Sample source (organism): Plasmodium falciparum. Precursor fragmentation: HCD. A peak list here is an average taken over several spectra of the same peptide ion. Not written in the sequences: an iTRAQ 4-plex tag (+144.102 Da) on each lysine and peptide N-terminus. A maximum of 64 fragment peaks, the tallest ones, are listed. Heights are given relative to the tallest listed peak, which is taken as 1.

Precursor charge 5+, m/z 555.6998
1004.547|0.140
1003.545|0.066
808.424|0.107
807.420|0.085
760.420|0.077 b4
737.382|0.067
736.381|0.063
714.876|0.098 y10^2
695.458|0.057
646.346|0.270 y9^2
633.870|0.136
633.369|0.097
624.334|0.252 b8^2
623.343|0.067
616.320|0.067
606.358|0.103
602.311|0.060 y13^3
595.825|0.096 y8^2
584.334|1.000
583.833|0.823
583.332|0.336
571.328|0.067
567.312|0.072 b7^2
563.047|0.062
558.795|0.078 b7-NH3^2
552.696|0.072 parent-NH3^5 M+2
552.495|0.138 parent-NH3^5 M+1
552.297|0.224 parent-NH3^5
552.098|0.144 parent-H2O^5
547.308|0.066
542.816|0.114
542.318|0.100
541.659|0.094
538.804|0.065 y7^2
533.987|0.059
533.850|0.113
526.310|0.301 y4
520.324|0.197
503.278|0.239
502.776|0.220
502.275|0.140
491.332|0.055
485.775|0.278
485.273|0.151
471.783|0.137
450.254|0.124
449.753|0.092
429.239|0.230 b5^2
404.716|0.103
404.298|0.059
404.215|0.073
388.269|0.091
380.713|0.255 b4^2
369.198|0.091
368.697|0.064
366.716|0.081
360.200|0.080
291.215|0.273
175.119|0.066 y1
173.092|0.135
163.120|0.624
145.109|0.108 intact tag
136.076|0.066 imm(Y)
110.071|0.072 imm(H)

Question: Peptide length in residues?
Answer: 19 residues in total.

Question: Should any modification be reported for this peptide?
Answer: Modifications to report: none.

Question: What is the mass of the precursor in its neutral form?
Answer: Mass (neutral) 2773.463 Da, computed as (m/z − 1.00728) × 5.

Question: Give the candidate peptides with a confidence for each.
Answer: DKNNPIYNVHTNYKDHLTR
Reliability: 99%
Also possible: none close

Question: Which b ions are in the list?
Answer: b4, b5, b7 and b8.